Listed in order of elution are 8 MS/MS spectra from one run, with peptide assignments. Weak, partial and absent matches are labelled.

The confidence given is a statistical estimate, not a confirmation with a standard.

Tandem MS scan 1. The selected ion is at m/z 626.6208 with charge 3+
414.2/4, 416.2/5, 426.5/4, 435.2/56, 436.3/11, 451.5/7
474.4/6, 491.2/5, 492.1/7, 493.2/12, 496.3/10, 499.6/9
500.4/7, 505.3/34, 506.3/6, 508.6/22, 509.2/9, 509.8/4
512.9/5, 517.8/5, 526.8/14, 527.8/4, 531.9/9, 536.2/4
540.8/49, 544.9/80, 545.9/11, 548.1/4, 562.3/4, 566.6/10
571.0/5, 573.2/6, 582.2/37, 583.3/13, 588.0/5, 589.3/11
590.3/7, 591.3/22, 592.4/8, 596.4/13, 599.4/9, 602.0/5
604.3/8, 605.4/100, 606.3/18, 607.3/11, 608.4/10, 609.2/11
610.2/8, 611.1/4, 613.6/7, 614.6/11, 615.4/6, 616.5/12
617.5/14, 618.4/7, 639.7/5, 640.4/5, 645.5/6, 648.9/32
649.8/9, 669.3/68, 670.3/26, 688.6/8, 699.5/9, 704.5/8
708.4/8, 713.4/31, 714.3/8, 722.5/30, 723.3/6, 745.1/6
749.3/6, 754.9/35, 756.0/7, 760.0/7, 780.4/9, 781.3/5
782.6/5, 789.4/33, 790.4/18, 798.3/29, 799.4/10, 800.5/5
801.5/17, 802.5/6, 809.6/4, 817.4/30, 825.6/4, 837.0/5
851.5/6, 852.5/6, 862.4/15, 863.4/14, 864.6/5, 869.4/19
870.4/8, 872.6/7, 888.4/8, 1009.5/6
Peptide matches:
- ARFVDSGEM[+15.9949]AESFPYR | 99%
Peak annotations: 435.2 = y3, 582.2 = y4, 669.3 = y5, 798.3 = y6, 869.4 = y7, 508.6 = y8++, 589.3 = b5, 862.4 = b8, 1009.5 = b9, 505.3 = b9++, 540.8 = b10++, 605.4 = b11++, 648.9 = b12++, 722.5 = b13++, 780.4 = y6-H2O, 496.3 = b9-H2O++, 531.9 = b10-H2O++, 596.4 = b11-H2O++, 713.4 = b13-H2O++, 436.3 = y3 13C, 583.3 = y4 13C, 670.3 = y5 13C, 799.4 = y6 13C, 870.4 = y7 13C

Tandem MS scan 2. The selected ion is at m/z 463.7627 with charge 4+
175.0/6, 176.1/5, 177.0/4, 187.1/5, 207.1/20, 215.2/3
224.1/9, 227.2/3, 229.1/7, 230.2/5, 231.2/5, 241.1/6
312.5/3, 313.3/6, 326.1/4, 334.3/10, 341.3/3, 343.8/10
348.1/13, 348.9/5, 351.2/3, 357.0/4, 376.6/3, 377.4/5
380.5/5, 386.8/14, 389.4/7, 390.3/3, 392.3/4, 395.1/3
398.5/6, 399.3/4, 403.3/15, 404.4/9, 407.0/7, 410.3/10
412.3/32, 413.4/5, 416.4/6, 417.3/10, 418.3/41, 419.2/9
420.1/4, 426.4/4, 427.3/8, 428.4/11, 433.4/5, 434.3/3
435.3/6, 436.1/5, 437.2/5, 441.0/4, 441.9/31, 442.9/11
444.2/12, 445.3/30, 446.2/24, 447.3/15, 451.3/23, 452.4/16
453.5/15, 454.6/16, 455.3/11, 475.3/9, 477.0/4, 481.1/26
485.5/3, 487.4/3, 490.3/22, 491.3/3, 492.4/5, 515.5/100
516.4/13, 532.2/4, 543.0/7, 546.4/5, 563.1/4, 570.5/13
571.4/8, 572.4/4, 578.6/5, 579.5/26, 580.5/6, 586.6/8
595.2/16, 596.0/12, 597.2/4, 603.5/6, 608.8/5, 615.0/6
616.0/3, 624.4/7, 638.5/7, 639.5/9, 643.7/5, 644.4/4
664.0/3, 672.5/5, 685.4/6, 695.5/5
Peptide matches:
- VKALPDAQFEVVHSLAK | 95%
Peak annotations: 418.3 = y4, 441.9 = y8++, 515.5 = y9++, 579.5 = y10++, 386.8 = y10+++, 624.4 = b6, 695.5 = b7, 412.3 = b4 or b8++, 419.2 = y4 13C

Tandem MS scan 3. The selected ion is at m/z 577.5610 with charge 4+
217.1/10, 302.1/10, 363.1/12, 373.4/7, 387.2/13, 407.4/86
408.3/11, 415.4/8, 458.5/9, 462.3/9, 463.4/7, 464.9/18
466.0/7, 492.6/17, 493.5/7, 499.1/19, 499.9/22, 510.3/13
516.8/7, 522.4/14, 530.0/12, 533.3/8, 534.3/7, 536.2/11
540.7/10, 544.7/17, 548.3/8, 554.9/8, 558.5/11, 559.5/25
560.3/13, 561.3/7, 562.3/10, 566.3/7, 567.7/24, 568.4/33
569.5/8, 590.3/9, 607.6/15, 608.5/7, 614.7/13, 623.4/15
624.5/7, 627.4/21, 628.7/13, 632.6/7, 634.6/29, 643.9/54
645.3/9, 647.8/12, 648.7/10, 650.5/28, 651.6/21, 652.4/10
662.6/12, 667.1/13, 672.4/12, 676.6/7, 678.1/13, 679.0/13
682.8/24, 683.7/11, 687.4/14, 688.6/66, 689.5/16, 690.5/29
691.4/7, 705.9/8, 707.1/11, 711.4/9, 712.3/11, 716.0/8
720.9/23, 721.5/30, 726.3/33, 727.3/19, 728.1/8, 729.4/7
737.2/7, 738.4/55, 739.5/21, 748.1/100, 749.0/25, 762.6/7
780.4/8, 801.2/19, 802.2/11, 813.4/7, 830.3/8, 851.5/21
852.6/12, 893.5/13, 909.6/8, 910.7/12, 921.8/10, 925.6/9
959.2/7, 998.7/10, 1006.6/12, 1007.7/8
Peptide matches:
- MLDKAVSERIVHDYKDIFK | 99%
Peak annotations: 407.4 = y3, 522.4 = y4, 650.5 = y5, 813.4 = y6, 910.7 = y15++, 688.6 = y17+++, 726.3 = y18+++, 559.5 = b5, 373.4 = b7++, 690.5 = b12++, 748.1 = b13++, 893.5 = b15++, 408.3 = y3 13C

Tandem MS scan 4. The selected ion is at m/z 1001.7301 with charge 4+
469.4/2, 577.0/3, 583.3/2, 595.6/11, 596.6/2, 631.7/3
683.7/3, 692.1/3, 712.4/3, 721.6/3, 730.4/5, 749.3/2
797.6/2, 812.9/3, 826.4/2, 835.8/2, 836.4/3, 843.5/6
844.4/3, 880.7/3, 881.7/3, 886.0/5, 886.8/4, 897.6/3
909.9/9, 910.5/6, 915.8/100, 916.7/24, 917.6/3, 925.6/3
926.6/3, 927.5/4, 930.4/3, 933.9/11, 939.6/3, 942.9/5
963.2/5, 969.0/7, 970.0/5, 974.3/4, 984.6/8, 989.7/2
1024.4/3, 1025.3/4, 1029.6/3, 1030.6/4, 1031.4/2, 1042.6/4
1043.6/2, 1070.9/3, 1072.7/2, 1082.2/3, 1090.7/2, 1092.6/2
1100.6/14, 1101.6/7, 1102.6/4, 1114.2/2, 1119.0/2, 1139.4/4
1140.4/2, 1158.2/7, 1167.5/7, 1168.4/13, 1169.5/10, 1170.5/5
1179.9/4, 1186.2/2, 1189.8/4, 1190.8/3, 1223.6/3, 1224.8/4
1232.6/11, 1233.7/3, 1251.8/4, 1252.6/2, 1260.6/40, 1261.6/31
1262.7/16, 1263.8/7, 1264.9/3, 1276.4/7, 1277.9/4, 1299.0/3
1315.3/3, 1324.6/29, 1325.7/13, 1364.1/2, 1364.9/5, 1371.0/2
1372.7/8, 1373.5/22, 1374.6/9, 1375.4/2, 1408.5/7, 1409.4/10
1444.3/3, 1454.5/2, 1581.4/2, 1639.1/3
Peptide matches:
- LGYTTGHIWAC[+57.0215]PPSEGDDYIFHC[+57.0215]HPPDQK[+42.0106]IPKPK | 75%
- LGYTTGHIWAC[+57.0215]PPSEGDDYIFHC[+57.0215]HPPDQKIPK[+42.0106]PK | 25%
These differ only in where the modification sits.
Peak annotations (first sequence): 469.4 = y4, 880.7 = y7, 1092.6 = y9, 1189.8 = y10, 595.6 = y10++, 1324.6 = y22++, 1372.7 = y23++, 915.8 = y23+++, 1581.4 = y26++, 730.4 = b7, 843.5 = b8, 1029.6 = b9, 1100.6 = b10, 1260.6 = b11, 909.9 = y23-H2O+++ or y23-NH3+++, 844.4 = b8 13C, 1101.6 = b10 13C, 1190.8 = y10 13C, 1261.6 = b11 13C

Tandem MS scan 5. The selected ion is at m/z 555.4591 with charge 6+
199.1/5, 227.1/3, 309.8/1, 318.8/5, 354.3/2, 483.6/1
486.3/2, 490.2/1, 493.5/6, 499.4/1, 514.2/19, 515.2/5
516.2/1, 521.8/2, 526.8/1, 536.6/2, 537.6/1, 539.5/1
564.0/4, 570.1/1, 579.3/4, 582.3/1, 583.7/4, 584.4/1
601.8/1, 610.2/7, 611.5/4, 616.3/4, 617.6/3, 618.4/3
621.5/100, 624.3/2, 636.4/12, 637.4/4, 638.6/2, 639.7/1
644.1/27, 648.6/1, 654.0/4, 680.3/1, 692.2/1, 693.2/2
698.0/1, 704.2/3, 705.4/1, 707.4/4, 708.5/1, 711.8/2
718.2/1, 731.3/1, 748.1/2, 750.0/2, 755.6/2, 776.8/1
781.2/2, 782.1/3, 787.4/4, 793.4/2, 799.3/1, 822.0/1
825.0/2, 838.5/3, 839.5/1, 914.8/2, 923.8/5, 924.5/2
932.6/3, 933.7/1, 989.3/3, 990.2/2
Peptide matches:
- LLGDDPKEEEKLESHLQNLSTLMAPTYKK | 99%
Peak annotations: 636.4 = y5, 318.8 = y5++, 707.4 = y6, 838.5 = y7, 227.1 = b2, 514.2 = b5, 618.4 = y5-H2O, 199.1 = a2, 515.2 = b5 13C, 637.4 = y5 13C, 708.5 = y6 13C, 839.5 = y7 13C

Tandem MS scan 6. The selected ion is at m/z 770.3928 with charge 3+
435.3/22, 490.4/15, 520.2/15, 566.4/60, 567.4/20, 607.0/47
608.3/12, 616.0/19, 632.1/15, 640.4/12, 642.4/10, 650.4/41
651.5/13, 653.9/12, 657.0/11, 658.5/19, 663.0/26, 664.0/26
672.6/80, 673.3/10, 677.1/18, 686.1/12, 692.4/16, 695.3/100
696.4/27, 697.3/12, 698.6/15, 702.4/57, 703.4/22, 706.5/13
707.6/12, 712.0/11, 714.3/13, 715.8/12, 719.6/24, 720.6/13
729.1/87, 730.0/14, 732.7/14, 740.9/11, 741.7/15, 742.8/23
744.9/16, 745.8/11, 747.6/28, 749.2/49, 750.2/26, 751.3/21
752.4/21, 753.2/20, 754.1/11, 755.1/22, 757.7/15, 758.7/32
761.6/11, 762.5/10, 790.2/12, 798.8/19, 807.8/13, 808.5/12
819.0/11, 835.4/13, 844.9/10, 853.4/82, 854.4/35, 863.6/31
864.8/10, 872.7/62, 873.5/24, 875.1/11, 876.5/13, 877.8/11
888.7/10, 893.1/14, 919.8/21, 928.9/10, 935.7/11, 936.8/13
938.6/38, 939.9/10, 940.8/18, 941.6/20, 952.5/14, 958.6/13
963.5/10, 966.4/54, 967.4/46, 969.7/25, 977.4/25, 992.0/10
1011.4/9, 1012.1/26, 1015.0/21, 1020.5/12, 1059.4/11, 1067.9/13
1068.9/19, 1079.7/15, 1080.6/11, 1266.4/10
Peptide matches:
- YAGQDKVNPGSIILSAEMM[+15.9949]LR | 85%
- YAGQDKVNPGSIILSAEM[+15.9949]MLR | 15%
These differ only in where the modification sits.
Peak annotations (first sequence): 435.3 = y3, 566.4 = y4, 695.3 = y5, 853.4 = y7, 966.4 = y8, 640.4 = y11++, 616.0 = b12++, 672.6 = b13++, 729.1 = b14++, 872.7 = b17++, 835.4 = y7-H2O, 607.0 = b12-H2O++, 863.6 = b17-H2O++, 567.4 = y4 13C, 696.4 = y5 13C, 854.4 = y7 13C

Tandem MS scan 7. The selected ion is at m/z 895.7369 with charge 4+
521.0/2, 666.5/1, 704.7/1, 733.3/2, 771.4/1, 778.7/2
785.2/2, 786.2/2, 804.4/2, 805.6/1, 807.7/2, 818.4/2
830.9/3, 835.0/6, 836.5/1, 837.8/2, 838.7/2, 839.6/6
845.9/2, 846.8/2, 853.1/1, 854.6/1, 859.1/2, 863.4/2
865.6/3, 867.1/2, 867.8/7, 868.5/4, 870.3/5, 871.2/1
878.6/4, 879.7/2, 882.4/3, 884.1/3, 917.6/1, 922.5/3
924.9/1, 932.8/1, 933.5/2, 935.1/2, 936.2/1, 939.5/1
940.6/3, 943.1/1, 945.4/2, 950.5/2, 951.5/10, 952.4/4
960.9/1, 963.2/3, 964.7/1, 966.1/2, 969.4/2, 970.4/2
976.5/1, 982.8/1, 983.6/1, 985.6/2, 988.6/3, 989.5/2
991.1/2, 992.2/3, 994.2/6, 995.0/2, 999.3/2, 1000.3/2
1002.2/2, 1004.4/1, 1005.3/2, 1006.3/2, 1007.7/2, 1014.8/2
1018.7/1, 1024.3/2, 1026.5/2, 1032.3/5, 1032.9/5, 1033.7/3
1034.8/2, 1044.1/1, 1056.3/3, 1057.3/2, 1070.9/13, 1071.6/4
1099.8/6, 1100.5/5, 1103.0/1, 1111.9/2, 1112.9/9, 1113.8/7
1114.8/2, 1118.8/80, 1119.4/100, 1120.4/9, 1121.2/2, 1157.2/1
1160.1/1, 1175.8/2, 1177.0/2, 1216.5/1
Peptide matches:
- LIGSDDQSDIALLQIQNPSKLTQIAIADSDKLR | 98%
Peak annotations: 804.4 = y7, 988.6 = y9, 878.6 = y16++, 1056.3 = y19++, 951.5 = y26+++, 1070.9 = y29+++, 1118.8 = y31+++, 1112.9 = y31-H2O+++, 805.6 = y7 13C, 989.5 = y9 13C

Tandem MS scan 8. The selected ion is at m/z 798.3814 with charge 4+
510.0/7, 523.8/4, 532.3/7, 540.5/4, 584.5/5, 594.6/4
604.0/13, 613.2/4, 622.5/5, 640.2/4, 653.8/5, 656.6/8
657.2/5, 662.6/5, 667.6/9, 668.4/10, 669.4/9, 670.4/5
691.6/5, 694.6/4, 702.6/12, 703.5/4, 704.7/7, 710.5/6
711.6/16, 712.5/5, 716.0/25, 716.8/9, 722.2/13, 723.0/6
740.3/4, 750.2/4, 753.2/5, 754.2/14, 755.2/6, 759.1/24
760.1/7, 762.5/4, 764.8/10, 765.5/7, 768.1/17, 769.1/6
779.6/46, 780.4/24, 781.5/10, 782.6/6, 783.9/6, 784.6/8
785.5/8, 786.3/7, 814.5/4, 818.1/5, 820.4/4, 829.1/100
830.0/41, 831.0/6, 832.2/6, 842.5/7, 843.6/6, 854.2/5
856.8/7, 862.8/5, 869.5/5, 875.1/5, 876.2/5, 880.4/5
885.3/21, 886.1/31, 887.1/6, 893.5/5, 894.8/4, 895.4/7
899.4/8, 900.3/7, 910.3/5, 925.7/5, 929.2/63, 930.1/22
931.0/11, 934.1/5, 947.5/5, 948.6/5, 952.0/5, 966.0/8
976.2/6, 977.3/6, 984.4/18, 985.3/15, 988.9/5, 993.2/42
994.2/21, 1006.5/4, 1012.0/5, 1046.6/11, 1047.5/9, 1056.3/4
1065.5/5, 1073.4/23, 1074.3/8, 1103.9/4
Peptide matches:
- LNEKALDDFC[+57.0215]QSLVDYLSAGHFSIYER | 99%
Peak annotations: 814.5 = y6, 779.6 = y13++, 829.1 = y14++, 885.3 = y15++, 929.2 = y16++, 993.2 = y17++, 1073.4 = y18++, 716.0 = y18+++, 764.8 = y19+++, 784.6 = b7, 899.4 = b8, 1046.6 = b9, 604.0 = b10++, 711.6 = b12++, 768.1 = b13++, 1047.5 = b9 13C

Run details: Proteolysis was carried out with trypsin. Fragment spectra were generated by CID and measured on LTQ Orbitrap Elite. Expect fragment mass errors of up to 0.5 m/z.